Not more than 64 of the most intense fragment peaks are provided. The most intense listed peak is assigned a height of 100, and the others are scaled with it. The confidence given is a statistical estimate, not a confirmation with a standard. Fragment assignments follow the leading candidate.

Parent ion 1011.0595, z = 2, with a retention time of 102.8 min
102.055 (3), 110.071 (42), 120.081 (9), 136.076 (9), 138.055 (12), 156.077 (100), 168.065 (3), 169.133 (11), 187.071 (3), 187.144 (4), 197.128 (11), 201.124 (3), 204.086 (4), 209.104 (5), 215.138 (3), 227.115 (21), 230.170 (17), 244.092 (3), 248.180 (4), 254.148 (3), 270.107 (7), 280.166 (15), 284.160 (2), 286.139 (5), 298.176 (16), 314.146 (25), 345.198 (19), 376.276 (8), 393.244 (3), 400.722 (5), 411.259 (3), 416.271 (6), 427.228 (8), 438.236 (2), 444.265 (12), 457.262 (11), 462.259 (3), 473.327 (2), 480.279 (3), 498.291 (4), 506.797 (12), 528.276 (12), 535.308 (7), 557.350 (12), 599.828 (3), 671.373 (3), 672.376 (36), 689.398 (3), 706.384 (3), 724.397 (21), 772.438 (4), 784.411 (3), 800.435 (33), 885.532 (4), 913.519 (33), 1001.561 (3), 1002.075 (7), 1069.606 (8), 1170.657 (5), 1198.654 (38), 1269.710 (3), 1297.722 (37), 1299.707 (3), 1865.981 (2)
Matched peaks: y1 (156.08), immonium H (110.07), b9 (1198.65), b10 (1297.72), b4 (672.38), b5 (800.44), b6 (913.52), y3 (314.15), y2 (227.12), y7 (724.40), b1 (345.20), tag ion (230.17), internal-PVT (298.18), internal-PVT-H2O (280.17), y5 (528.28), b3 (557.35), b2 (444.27), internal-VP (197.13), internal-VP-CO (169.13), b8 (1069.61), y4 (427.23), a2 (416.27), y2-H2O (209.10), a9 (1170.66), internal-VGE (286.14), internal-TL-CO (187.14), a5 (772.44), internal-PVTLS (498.29), internal-DQ (244.09), internal-TL (215.14), internal-VT (201.12), internal-GE (187.07), immonium E (102.06), y7-H2O (706.38), internal-PVTL (411.26)
First choice: (tmt)-DVLDQLVGEVPVTLSAH
Assignment confidence: 0.99
Formula: C87[13C]4H150N21[15N]O29 | Theoretical neutral mass: 2020.1044 Da | Precursor mass error: +0.0 ppm | Measured neutral mass: 2020.104 Da | Residues the ladder does not order: V7-G8, P11-V12

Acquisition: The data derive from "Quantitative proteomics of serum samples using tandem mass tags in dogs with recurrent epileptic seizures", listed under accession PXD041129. Sample source (organism): Canis lupus. Sample details: material: serum. Digested with trypsin. The experiment used Q Exactive as its mass spectrometer.